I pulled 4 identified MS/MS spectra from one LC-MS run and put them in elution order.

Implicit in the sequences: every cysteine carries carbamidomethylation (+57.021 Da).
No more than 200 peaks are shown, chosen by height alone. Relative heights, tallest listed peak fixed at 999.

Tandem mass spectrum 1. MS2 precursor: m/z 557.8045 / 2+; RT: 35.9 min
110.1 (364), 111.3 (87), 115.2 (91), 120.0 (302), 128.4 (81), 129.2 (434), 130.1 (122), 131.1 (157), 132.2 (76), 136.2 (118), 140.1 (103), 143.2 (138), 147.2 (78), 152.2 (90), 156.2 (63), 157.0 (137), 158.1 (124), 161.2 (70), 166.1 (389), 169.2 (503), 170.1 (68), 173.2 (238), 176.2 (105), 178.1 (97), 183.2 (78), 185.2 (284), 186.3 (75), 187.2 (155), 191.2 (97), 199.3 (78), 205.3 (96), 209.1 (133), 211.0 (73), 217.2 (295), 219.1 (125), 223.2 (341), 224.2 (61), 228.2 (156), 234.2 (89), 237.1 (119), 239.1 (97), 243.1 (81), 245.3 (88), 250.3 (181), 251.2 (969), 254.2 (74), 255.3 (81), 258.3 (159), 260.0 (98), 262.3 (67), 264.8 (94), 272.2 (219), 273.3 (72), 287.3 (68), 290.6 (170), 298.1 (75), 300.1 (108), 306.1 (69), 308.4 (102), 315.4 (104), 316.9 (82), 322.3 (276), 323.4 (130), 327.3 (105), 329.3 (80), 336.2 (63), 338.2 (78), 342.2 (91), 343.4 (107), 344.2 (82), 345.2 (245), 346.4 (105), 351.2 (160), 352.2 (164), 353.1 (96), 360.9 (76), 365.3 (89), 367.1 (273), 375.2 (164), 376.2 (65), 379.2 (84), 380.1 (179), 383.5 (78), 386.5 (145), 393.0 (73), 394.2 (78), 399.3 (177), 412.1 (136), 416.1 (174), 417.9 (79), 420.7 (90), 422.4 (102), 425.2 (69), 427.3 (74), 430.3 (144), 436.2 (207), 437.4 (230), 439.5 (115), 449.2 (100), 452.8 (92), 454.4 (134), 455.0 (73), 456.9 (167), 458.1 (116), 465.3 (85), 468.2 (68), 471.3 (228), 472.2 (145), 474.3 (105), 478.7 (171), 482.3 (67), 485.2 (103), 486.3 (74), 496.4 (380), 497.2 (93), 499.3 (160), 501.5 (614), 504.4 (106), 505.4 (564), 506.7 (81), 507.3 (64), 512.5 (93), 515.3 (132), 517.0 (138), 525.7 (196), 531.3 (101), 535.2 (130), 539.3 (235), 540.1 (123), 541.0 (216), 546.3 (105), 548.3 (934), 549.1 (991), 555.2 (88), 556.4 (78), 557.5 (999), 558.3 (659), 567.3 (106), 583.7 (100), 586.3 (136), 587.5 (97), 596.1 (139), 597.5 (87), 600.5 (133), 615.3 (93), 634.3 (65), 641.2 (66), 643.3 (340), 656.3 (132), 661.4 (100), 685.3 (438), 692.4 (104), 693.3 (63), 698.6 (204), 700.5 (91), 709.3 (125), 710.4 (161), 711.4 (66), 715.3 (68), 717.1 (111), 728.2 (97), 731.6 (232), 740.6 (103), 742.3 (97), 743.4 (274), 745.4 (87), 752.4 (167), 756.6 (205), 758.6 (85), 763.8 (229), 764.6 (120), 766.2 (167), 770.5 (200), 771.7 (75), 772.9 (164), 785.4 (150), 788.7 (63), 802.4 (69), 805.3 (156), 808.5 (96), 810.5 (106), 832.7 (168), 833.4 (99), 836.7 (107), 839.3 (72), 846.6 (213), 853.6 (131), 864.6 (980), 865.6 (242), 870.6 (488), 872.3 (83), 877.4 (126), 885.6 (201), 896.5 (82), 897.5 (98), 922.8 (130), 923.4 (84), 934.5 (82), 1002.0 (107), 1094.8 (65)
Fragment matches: y2 (272.2) | y3 (329.3) | y4 (416.1) | y8 (864.6) | y9++ (501.5) | b2 (251.2) | b3 (352.2) | b4 (515.3) | b5 (586.3) | y2-H2O (254.2) | b4-H2O (497.2) | a2 (223.2) | prec-H2O++ (549.1) | immonium H (110.1) | y8 isotope (865.6)
Top hit: LHTYALSGPR
ID confidence: 98%

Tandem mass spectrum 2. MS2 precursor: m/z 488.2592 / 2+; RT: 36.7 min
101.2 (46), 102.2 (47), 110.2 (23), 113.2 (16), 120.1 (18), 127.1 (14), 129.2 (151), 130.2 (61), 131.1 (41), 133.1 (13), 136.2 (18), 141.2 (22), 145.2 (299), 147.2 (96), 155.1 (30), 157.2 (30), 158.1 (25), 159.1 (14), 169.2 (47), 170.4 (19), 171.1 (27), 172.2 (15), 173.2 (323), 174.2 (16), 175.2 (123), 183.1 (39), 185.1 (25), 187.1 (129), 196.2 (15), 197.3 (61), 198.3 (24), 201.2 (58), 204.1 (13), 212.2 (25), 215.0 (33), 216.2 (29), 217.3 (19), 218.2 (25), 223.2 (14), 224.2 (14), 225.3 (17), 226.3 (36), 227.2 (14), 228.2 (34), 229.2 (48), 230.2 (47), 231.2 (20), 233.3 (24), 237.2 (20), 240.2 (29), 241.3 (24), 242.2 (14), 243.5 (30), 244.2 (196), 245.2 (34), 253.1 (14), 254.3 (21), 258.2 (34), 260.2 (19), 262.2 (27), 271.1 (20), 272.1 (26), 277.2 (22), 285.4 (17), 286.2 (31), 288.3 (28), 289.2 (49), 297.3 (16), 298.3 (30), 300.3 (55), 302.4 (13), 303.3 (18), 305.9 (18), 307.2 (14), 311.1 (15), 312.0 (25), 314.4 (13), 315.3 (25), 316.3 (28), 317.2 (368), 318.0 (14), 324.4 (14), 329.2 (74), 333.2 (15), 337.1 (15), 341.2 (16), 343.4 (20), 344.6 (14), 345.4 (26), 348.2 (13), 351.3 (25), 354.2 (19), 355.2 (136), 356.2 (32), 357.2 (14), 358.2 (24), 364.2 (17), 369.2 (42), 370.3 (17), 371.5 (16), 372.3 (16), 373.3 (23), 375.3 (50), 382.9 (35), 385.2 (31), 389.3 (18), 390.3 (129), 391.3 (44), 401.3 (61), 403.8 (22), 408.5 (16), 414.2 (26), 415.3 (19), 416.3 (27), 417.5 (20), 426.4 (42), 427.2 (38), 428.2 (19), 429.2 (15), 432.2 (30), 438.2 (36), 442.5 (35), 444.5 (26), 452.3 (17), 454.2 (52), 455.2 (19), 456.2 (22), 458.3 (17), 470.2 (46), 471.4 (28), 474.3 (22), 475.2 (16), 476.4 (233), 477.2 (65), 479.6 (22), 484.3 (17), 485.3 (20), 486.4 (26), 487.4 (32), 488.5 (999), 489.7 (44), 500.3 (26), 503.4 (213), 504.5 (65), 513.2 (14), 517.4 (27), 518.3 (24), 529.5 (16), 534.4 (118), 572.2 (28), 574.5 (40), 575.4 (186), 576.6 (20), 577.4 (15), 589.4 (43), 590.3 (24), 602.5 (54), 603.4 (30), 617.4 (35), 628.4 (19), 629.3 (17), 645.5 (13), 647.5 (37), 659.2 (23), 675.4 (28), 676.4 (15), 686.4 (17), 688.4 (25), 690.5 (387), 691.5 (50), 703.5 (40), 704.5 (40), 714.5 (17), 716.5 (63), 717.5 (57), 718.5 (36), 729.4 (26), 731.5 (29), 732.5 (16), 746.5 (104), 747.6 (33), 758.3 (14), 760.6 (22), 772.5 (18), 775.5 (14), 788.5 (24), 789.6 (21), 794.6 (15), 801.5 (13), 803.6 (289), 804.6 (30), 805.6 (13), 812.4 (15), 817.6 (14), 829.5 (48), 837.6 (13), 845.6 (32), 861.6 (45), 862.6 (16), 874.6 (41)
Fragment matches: y1 (175.2) | y3 (375.3) | y4 (476.4) | y5 (575.4) | y6 (690.5) | y7 (803.6) | y8 (874.6) | b2 (173.2) | b4 (401.3) | b8 (801.5) | a2 (145.2) | y4 isotope (477.2) | y6 isotope (691.5) | y7 isotope (804.6)
Top hit: TALDVTAER
ID confidence: 99%

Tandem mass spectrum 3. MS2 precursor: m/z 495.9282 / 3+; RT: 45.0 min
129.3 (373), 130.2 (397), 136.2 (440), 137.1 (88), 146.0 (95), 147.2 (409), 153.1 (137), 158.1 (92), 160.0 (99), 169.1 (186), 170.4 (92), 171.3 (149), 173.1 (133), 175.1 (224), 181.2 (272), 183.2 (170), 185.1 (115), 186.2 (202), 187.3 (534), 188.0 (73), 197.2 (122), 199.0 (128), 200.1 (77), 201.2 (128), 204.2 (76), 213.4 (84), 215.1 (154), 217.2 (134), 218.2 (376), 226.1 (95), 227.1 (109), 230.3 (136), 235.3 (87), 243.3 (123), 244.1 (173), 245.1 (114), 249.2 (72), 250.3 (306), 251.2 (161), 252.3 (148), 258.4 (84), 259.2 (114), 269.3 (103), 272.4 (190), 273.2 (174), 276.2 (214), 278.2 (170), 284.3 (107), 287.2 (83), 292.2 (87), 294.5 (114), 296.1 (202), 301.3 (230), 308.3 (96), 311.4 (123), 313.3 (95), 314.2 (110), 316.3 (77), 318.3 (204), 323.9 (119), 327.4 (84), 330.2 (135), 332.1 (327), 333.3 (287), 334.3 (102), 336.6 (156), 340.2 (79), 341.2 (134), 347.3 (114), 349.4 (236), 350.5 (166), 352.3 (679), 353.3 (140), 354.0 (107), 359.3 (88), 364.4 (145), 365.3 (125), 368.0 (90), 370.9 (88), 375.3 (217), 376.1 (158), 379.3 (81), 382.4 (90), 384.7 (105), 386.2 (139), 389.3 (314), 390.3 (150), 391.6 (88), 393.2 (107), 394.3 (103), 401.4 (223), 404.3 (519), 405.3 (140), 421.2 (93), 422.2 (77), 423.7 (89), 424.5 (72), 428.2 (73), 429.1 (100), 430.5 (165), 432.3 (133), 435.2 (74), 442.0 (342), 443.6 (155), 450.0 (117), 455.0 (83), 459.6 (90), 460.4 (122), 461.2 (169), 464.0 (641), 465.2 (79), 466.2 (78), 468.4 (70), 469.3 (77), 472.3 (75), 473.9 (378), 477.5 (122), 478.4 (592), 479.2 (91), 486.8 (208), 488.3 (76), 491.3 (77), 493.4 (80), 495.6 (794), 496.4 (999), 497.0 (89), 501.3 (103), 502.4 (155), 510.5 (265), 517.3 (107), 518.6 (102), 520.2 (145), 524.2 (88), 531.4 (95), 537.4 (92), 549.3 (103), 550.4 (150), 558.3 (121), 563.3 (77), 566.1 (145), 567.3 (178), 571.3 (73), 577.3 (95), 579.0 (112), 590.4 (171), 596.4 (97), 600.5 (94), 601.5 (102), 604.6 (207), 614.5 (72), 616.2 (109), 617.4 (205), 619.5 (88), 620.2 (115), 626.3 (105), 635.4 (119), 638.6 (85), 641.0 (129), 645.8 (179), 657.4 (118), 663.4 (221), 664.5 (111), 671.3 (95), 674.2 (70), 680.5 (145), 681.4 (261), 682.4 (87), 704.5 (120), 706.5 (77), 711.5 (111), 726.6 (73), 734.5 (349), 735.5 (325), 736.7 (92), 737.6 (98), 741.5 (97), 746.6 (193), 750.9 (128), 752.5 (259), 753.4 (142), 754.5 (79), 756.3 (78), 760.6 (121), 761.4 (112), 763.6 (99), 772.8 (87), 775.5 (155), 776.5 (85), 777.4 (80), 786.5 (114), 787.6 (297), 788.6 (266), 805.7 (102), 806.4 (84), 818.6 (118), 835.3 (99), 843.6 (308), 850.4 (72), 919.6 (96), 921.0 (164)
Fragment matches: y1 (147.2) | y2 (218.2) | y3 (333.3) | y4 (404.3) | y5 (567.3) | y6 (681.4) | y7 (752.5) | b3 (352.3) | b6 (663.4) | b7 (734.5) | a2 (187.3) | immonium Y (136.2) | b3 isotope (353.3) | y4 isotope (405.3) | b6 isotope (664.5) | y6 isotope (682.4) | y7 isotope (753.4)
Top hit: TLHPTLAANYADAK
ID confidence: 99%

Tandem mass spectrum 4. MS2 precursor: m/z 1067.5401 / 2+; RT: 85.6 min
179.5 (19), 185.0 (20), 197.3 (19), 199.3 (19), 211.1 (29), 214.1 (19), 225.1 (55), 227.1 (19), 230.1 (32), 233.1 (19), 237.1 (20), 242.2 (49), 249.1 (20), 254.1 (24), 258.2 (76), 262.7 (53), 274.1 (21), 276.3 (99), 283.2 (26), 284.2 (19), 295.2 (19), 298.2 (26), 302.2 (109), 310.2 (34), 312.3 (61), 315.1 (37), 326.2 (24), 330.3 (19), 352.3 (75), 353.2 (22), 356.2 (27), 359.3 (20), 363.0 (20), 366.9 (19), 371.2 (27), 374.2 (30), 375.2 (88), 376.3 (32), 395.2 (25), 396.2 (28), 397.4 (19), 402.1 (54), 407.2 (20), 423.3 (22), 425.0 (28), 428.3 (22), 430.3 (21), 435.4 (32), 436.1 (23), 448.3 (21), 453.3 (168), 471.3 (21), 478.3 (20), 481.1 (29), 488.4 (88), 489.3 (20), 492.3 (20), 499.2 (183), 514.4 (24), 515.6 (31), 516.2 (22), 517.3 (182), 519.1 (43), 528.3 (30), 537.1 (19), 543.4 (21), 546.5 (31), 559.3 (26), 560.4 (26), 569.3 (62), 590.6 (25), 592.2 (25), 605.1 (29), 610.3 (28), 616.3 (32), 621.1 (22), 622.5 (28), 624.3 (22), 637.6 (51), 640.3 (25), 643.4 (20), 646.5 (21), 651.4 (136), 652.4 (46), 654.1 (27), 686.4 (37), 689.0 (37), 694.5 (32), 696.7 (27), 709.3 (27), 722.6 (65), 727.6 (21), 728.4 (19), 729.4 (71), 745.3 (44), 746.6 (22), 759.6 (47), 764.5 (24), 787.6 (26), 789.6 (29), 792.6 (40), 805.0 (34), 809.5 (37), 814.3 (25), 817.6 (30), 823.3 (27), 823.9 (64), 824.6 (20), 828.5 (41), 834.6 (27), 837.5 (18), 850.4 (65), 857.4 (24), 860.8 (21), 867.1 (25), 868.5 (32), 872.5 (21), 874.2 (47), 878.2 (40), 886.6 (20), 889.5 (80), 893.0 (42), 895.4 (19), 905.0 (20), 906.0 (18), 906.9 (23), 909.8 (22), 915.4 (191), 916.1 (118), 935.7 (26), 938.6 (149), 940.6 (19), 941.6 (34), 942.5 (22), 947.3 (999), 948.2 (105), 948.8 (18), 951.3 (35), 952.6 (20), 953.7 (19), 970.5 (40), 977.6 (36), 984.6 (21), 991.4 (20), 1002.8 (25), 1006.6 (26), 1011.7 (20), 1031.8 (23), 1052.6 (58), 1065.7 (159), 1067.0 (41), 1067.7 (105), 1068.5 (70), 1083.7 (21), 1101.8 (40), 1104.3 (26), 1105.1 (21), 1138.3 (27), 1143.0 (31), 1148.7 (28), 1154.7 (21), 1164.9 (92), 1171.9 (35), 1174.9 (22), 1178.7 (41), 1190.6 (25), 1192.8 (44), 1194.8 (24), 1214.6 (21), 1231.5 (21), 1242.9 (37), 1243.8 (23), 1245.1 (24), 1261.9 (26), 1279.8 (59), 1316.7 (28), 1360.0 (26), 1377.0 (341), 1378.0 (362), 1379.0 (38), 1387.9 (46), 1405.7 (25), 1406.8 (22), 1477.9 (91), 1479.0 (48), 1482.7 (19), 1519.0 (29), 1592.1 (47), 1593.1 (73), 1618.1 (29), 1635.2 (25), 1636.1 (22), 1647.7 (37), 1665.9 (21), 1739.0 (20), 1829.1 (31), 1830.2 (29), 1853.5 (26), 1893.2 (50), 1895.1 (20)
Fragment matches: y2 (276.3) | y3 (375.2) | y4 (488.4) | y5 (651.4) | y10 (1164.9) | y11 (1279.8) | y12 (1377.0) | y13 (1477.9) | y18++ (947.3) | b2 (242.2) | b4 (396.2) | b5 (543.4) | b10 (970.5) | y17-H2O++ (889.5) | b2-NH3 (225.1) | b11-NH3 (1052.6) | y3 isotope (376.3) | y4 isotope (489.3) | y5 isotope (652.4) | y12 isotope (1378.0) | y13 isotope (1479.0)
Top hit: IQPGM[Oxidation]GGTPDVIETAYLVEK
ID confidence: 99%

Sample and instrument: The protease here was trypsin. Fragmented using HCD. Fragment masses are of low resolution, good to about 0.5 m/z.